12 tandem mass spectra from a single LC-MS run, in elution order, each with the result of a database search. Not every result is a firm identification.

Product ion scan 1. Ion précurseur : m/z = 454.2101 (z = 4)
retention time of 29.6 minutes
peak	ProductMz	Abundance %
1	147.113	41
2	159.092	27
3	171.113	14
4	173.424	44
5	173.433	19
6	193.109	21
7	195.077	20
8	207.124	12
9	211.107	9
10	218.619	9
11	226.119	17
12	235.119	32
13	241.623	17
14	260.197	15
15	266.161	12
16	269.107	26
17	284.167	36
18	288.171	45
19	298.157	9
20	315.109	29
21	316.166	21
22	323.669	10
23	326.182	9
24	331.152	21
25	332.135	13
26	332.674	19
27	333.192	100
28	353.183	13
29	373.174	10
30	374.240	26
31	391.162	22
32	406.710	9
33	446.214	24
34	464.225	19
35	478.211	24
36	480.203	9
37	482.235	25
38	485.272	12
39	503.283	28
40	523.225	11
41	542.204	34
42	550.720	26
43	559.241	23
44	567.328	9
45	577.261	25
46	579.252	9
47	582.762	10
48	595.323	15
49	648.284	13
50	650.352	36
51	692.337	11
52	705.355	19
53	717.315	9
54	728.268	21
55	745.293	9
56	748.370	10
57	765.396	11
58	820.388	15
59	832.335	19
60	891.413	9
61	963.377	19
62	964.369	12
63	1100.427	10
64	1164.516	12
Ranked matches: {"GLNPHMGTDADKEDWK": "99%"}
Modifications: none
Theoretical neutral mass: 1812.8101 Da
Cleavages seen: 10 of 15
Protein: L-lactate dehydrogenase (ldha, B5DG39)
Ions assigned: 147.113: y1; 333.192: y2; 577.261: y4; 705.355: y5; 353.183: y5++; 820.388: y6; 891.413: y7; 446.214: y7++; 1164.516: y10; 582.762: y10++; 648.284: y11++; 478.211: y12+++; 171.113: b2; 316.166: y2-NH3; 373.174: internal DKE; 480.203: internal NPHM; 159.092: imm. W

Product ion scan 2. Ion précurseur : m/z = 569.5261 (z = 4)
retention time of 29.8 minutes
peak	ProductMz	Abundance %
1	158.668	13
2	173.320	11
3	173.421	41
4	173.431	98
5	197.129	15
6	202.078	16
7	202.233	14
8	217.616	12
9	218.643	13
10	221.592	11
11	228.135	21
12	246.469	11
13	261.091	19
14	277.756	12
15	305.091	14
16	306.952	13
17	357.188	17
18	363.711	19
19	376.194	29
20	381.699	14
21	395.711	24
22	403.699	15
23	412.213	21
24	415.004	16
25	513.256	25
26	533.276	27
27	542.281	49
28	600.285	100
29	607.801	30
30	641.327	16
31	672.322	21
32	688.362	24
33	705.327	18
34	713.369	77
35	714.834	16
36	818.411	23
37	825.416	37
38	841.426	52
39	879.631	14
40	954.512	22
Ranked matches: {"KKM(+15.99)EGDLNEMEIQLSHSNR": "99%"}
Modifications: oxidation on M3
Theoretical neutral mass: 2274.0733 Da
Cleavages seen: 12 of 18
Ions assigned: 376.194: y3; 513.256: y4; 600.285: y5; 713.369: y6; 357.188: y6++; 841.426: y7; 954.512: y8; 542.281: y9++; 607.801: y10++; 672.322: y11++; 533.276: b4; 705.327: b6; 818.411: b7; 412.213: y7-H2O++; 641.327: b6-CH4SO; 228.135: internal LN; 261.091: internal EM

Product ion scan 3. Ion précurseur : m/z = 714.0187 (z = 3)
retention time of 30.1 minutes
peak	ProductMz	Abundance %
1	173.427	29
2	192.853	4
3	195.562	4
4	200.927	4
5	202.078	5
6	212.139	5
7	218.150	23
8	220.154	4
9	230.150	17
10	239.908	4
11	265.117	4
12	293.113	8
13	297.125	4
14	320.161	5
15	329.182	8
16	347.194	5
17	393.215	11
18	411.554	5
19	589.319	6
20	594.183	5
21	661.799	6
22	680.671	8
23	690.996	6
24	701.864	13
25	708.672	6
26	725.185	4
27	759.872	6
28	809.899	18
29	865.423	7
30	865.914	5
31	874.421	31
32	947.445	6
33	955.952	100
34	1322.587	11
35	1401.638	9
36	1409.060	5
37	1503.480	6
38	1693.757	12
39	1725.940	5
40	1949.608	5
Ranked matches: {"TKYETDAVQRTEELEEAK": "85%", "none of these": "15%"}
Modifications: none
Theoretical neutral mass: 2139.0332 Da
Cleavages seen: 7 of 17
Protein: Myosin heavy chain, fast skeletal muscle isoform X4 (LOC106600782, A0ABM3CJC1)
Ions assigned: 218.150: y2; 347.194: y3; 589.319: y5; 701.864: y12++; 809.899: y14++; 874.421: y15++; 955.952: y16++; 230.150: b2; 393.215: b3; 329.182: y3-H2O; 865.423: y15-H2O++; 865.914: y15-NH3++; 947.445: y16-NH3++; 212.139: b2-H2O; 265.117: internal YE-CO; 293.113: internal YE

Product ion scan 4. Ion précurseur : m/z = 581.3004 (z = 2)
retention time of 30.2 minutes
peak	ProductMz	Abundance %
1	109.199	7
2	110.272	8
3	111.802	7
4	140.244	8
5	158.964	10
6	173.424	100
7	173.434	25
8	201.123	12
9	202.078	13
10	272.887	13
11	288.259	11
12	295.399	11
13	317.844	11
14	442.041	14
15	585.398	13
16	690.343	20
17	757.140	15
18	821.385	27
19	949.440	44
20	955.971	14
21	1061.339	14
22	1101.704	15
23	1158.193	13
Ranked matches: {"IVQMSEAEVR": "90%"}
Modifications: none
Theoretical neutral mass: 1160.5860 Da
Cleavages seen: 3 of 9
Ions assigned: 690.343: y6; 821.385: y7; 949.440: y8

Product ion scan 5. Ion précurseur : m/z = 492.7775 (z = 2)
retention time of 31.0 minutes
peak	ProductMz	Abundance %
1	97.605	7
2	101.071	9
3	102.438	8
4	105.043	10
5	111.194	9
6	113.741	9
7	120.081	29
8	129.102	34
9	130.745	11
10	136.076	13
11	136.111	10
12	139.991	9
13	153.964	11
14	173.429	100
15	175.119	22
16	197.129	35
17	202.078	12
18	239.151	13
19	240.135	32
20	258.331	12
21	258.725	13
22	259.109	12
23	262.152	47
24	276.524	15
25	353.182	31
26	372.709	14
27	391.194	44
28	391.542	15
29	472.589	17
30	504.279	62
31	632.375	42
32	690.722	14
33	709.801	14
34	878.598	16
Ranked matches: {"(-17.03)-QLQKLESR": "50%", "(-17.03)-QIQKLESR": "50%"}
Ions assigned (first sequence): 175.119: y1; 262.152: y2; 391.194: y3; 504.279: y4; 632.375: y5; 353.182: b3; 197.129: a2; 101.071: imm. Q

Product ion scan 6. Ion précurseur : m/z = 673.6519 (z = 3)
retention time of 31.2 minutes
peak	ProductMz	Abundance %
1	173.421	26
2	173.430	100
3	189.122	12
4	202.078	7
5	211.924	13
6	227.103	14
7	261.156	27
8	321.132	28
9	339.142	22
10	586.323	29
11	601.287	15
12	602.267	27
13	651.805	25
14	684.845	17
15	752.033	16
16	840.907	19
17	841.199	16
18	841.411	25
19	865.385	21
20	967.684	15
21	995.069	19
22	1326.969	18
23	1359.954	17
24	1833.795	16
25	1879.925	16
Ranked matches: {"SNHPIMVDGHDVMPEVNK": "90%"}
Modifications: none
Theoretical neutral mass: 2017.9350 Da
Cleavages seen: 5 of 17
Protein: Glucose-6-phosphate isomerase (LOC106587569, A0A1S3PV75)
Ions assigned: 261.156: y2; 586.323: y5; 840.907: y15++; 339.142: b3; 602.267: b11++; 651.805: b12++; 321.132: b3-H2O; 841.411: y15++ M+1

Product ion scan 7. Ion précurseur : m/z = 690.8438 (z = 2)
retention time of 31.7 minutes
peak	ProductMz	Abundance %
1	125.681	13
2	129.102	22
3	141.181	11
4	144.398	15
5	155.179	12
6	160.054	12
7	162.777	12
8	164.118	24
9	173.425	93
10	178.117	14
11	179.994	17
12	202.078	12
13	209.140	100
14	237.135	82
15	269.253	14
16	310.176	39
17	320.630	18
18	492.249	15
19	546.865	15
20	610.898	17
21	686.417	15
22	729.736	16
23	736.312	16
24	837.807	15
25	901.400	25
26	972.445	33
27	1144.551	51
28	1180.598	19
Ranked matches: {"HVYDIASDAVYK": "90%"}
Modifications: none
Theoretical neutral mass: 1379.6721 Da
Cleavages seen: 4 of 11
Ions assigned: 310.176: y2; 1144.551: y10; 237.135: b2; 901.400: b8; 972.445: b9; 129.102: y1-H2O; 209.140: a2

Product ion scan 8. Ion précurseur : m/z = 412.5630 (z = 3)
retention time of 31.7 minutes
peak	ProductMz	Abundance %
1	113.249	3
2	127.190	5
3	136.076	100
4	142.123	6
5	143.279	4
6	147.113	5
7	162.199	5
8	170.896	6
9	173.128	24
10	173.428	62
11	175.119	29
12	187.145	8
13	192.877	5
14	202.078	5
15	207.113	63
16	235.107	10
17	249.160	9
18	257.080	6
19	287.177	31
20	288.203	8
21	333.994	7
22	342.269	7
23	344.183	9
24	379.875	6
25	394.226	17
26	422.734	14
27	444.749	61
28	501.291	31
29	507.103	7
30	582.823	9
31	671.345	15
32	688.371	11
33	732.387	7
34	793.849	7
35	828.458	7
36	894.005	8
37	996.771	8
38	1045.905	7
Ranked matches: {"AYITVDELRR": "99%"}
Modifications: none
Theoretical neutral mass: 1234.6670 Da
Cleavages seen: 7 of 9
Protein: Alpha-actinin-3 isoform X1 (LOC106608893, A0A1S3SE06)
Ions assigned: 175.119: y1; 287.177: y4++; 688.371: y5; 394.226: y6++; 444.749: y7++; 501.291: y8++; 582.823: y9++; 235.107: b2; 671.345: y5-NH3; 207.113: a2; 136.076: imm. Y

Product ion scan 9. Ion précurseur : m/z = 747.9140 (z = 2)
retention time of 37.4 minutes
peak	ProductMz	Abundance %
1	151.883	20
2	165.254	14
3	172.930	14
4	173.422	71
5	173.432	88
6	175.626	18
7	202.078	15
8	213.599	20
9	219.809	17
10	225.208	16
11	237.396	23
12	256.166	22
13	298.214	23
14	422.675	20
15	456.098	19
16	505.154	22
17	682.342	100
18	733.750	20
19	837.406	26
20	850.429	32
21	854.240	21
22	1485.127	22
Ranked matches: {"ILAALYPAPPPEDK": "60%", "none of these": "40%"}
Ions assigned: 682.342: y6; 850.429: y8; 298.214: b3; 256.166: internal LAA

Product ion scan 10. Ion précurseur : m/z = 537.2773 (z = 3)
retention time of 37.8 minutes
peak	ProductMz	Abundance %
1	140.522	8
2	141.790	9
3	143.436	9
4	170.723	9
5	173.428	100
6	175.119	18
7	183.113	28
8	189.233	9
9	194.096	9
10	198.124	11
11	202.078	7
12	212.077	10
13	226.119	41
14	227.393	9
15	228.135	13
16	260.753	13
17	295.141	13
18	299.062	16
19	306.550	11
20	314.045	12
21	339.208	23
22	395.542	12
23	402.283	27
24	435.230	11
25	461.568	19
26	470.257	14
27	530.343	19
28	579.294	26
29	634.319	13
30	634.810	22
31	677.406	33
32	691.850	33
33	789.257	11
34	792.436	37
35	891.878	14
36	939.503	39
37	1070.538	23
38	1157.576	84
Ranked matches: {"INPQSMFDFQVKR": "99%"}
Modifications: none
Theoretical neutral mass: 1608.8082 Da
Cleavages seen: 9 of 12
Protein: Alpha-1,4 glucan phosphorylase (pygma, A0A1S3L2W8)
Ions assigned: 175.119: y1; 402.283: y3; 530.343: y4; 677.406: y5; 339.208: y5++; 792.436: y6; 939.503: y7; 470.257: y7++; 1070.538: y8; 1157.576: y9; 579.294: y9++; 691.850: y11++; 461.568: y11+++; 228.135: b2; 634.319: y10-H2O++; 634.810: y10-NH3++; 435.230: b4-H2O; 198.124: internal PQ-CO; 226.119: internal PQ

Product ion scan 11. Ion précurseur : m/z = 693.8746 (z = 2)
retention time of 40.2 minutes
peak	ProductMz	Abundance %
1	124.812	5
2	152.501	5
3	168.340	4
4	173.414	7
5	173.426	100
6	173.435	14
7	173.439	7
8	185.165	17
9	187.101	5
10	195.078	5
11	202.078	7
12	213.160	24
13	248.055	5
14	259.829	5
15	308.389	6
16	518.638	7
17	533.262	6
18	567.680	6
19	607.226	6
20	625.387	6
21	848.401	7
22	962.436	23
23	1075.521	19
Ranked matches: {"VLVLNDMEQLGR": "90%"}
Modifications: none
Theoretical neutral mass: 1385.7337 Da
Cleavages seen: 4 of 11
Protein: Glycogen debranching enzyme (LOC106599117, A0A1S3QZX8)
Ions assigned: 848.401: y7; 962.436: y8; 1075.521: y9; 213.160: b2; 185.165: a2

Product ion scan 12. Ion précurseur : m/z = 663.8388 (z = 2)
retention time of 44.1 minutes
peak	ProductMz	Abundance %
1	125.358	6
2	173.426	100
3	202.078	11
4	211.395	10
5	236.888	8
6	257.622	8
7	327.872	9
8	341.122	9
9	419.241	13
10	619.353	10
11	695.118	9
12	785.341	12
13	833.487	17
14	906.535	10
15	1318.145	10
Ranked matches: {"DGSSFTLTVPFR": "90%"}
Modifications: none
Theoretical neutral mass: 1325.6616 Da
Cleavages seen: 3 of 11
Ions assigned: 419.241: y3; 619.353: y5; 833.487: y7

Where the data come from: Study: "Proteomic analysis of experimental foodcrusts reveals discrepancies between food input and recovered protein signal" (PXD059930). Peptides were produced with trypsin as the protease. Fragmentation was carried out by HCD, with Orbitrap Fusion as the instrument.